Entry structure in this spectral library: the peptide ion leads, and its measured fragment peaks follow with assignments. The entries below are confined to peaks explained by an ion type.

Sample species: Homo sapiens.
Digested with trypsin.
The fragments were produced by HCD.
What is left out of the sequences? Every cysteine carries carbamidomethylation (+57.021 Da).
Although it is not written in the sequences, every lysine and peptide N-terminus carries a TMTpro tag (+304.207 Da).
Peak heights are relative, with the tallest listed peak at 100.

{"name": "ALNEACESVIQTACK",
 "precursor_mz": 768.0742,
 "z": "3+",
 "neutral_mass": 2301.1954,
 "mz": [212.102, 230.113, 232.075, 242.149, 244.092, 290.080, 305.213, 306.178, 348.255, 359.101, 376.250, 377.112, 447.244, 451.318, 489.334, 603.377, 611.349, 682.386, 704.424, 732.419, 775.462, 783.433, 786.425, 803.456, 893.481, 894.465, 911.491, 935.492, 963.486, 1024.576, 1092.527, 1161.550, 1179.561, 1260.616, 1278.628, 1391.712],
 "rel": [7, 4, 4, 7, 4, 12, 14, 6, 4, 34, 25, 6, 4, 42, 23, 39, 59, 38, 7, 55, 6, 40, 3, 100, 6, 12, 20, 4, 18, 15, 11, 29, 18, 10, 12, 7],
 "ion": ["QT-H2O internal", "QT internal", "AC internal", "IQ internal", "NE internal", "CE internal", "tag ion", "y2²⁺", "a1", "CES-H2O internal", "b1", "CES internal", "y5-H2O²⁺", "y1", "b2", "b3", "y2", "y3", "a4", "b4", "a5", "y4", "b5-NH3", "b5", "y5-H2O", "y5-NH3", "y5", "a6", "b6", "y6", "b7", "b8-H2O", "b8", "b9-H2O", "b9", "b10"]}
Posterior probability: 99%